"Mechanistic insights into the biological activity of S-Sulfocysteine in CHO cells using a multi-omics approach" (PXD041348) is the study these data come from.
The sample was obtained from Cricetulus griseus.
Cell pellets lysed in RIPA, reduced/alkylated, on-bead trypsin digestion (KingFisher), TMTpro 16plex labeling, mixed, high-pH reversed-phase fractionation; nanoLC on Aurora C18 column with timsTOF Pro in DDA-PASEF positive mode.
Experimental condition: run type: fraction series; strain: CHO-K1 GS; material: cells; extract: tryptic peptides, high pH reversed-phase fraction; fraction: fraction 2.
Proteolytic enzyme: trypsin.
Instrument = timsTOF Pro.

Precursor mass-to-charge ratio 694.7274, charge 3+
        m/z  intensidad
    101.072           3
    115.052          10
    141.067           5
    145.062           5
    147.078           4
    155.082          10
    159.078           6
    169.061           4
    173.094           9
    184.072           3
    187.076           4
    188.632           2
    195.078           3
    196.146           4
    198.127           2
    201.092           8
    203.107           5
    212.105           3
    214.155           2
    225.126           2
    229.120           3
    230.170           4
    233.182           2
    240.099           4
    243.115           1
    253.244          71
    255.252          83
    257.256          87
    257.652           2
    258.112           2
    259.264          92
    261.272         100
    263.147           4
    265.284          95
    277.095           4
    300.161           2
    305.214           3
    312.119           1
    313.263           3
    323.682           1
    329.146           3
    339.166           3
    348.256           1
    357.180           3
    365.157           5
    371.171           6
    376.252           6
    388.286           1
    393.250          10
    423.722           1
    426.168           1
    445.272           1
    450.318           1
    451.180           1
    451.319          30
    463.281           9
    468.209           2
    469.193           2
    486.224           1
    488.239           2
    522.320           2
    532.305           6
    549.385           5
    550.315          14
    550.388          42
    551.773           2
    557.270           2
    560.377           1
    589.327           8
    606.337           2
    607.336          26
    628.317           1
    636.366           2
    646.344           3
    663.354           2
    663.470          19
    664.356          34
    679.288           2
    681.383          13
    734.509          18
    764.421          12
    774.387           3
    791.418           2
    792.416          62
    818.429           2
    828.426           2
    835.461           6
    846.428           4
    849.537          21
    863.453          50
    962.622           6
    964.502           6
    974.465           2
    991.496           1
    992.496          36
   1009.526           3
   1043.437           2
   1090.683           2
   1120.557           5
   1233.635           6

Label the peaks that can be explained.
451.32 [y1]; 550.39 [y2]; 663.47 [y3]; 734.51 [y4]; 849.54 [y5]; 962.62 [y6]; 1090.68 [y7]; 376.25 [b1]; 463.28 [b2]; 550.32 [b3]; 607.34 [b4]; 664.36 [b5]; 792.42 [b6]; 863.45 [b7]; 992.50 [b8]; 1120.56 [b9]; 1233.64 [b10]; 445.27 [b2-H2O]; 532.31 [b3-H2O]; 589.33 [b4-H2O]; 646.34 [b5-H2O]; 846.43 [b7-NH3]; 348.26 [a1]; 522.32 [a3]; 636.37 [a5]; 764.42 [a6]; 835.46 [a7]; 964.50 [a8]; 329.15 [int QAE]; 101.07 [immonium Q]; 305.21 [intact tag]

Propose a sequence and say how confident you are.
1. (tmtpro)-ASSGGQAEQLDALVK(tmtpro) (prob. 99%)